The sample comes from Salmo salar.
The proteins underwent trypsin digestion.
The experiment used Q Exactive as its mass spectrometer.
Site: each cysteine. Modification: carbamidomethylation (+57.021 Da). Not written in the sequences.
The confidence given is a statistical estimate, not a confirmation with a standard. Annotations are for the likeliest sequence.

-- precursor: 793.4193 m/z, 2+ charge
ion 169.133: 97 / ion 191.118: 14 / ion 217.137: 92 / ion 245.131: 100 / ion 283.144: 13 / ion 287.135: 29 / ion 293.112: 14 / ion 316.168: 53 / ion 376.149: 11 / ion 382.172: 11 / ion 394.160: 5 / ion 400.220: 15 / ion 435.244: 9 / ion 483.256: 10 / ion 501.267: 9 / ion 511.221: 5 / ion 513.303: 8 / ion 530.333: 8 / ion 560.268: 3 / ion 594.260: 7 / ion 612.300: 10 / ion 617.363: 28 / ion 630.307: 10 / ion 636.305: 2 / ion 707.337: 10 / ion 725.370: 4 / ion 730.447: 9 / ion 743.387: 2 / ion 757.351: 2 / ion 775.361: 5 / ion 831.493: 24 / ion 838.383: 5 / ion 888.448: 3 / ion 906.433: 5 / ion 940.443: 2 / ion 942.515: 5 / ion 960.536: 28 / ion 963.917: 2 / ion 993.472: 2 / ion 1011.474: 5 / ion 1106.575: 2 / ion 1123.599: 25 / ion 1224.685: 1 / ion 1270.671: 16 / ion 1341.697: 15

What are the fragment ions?
530.333  y5
617.363  y6
730.447  y7
831.493  y8
960.536  y9
1123.599  y10
1270.671  y11
1341.697  y12
245.131  b2
316.168  b3
513.303  y5-NH3
942.515  y9-H2O
1106.575  y10-NH3
838.383  b7-H2O
217.137  a2
287.135  int(SQA)
293.112  int(YE)
376.149  int(YET-H2O)
394.160  int(YET)
400.220  int(ISQA)
511.221  int(AFYE)

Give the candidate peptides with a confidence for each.
LMAFYETISQAIKA [99%]

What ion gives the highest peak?
For m/z 245.131, the assignment is b2: the first 2 residues (LM), charge 1+.

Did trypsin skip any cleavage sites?
Missed cleavages: 1; C-terminal to K13.

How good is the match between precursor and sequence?
The deviation from the calculated m/z of 793.4184 is +1.2 ppm.